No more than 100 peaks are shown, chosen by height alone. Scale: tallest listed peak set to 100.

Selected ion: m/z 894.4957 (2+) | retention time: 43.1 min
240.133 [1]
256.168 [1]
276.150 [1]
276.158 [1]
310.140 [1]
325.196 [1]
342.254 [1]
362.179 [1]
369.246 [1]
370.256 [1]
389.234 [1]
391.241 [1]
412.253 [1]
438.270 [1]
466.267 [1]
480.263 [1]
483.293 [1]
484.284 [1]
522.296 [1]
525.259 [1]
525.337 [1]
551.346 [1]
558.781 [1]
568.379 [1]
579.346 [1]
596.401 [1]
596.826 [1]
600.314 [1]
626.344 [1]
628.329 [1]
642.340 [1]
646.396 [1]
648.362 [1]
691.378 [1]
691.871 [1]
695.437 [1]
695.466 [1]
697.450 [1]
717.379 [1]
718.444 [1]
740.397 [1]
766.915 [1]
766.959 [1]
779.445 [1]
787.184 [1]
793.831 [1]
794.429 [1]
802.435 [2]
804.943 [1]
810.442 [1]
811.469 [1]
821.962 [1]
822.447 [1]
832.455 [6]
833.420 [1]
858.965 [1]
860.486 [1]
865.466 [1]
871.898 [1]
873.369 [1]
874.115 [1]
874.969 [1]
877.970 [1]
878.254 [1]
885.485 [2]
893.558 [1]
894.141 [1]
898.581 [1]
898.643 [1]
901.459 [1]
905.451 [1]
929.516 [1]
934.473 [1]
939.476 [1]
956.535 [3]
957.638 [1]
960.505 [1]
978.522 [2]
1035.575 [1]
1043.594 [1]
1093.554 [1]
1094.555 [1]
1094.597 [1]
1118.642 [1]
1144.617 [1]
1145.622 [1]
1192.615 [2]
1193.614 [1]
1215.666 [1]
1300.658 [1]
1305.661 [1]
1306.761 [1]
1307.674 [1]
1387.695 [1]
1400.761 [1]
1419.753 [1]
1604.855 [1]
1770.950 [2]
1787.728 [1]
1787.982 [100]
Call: ALAINLVDPAAAGTVIEK plus a sodium ion in place of a proton (+21.982 Da), site not determined [40%]
Neutral mass: 1786.977 Da
Matched peaks: 1787.982 is precursor, 832.455 is b8, 956.535 is y10, 885.485 is precursor-H2O++, 802.435 is y16++, 1192.615 is y12, 1419.753 is y14, 483.293 is b5, 1193.614 is y12 iso1, 579.346 is b6-NH3, 766.915 is y15++, 466.267 is b5-NH3, 695.437 is b7, 1093.554 is y11, 389.234 is y3, 369.246 is b4, 276.158 is y2, 929.516 is b9, 256.168 is b3

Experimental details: The study's record names Saccharomyces cerevisiae and Escherichia coli str. K-12 substr. W3110. Conditions of this sample: extract: newly synthesised protein eluate (amino acid-blocked streptavidin beads). Protein digestion was performed with trypsin. Measured on Bruker Daltonics timsTOF series.